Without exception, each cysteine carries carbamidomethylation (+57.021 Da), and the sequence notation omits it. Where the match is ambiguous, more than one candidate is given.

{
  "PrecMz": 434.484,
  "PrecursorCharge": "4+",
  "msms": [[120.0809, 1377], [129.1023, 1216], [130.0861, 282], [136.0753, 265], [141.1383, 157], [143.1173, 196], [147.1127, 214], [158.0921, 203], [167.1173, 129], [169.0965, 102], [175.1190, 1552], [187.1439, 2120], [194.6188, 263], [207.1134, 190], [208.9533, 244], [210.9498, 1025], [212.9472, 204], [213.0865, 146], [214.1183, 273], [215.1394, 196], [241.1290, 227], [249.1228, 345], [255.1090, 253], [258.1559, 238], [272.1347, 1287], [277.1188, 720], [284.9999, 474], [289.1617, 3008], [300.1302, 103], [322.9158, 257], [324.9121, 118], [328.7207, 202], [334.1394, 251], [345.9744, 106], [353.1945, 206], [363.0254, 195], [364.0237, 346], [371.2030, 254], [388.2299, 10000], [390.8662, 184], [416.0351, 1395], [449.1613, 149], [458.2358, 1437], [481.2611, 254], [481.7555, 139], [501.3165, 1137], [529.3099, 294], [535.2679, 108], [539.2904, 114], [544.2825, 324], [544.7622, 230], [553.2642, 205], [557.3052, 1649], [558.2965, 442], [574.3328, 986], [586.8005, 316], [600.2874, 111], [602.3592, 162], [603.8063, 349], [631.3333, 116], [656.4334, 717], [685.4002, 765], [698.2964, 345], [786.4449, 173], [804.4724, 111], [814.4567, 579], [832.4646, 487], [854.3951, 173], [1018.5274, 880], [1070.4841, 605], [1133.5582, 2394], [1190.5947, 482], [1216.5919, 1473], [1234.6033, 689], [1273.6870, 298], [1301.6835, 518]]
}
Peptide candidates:
* TRAEVKFEGDTLVNR | 99%
Mods: none
Chemical formula: C74H123N23O25
Intensity explained: 70%
Taxon: Aequorea victoria
Observed mass: 1733.907 Da
Order not fixed by the main ion series: T1-R2, A3-E4
Peak labels: imm F = 120.08; y1-NH3 = 158.09; y1 = 175.12; int. TL-CO = 187.14; y3^2 = 194.62; int. VN = 214.12; int. TL = 215.14; b2-NH3 = 241.13; int. FE-CO = 249.12; b2 = 258.16; y2-NH3 = 272.13; int. FE = 277.12; y2 = 289.16; int. FEG = 334.14; y3-NH3 = 371.20; y3 = 388.23; b4 = 458.24; b8^2 = 481.26; y4 = 501.32; a5 = 529.31; b5-H2O = 539.29; b5 = 557.31; y5 = 602.36; b6 = 685.40; a7 = 804.47; b7-H2O = 814.46; b7 = 832.46; b9 = 1018.53; b10 = 1133.56; b11-H2O = 1216.59; b11 = 1234.60

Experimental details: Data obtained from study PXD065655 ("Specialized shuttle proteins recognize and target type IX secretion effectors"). The sample was taken from Flavobacterium johnsoniae. Proteins were subjected to digestion with trypsin. These spectra were measured on Q Exactive Plus. Multiply charged fragments may be listed at their singly charged m/z, since the data were charge-deconvoluted.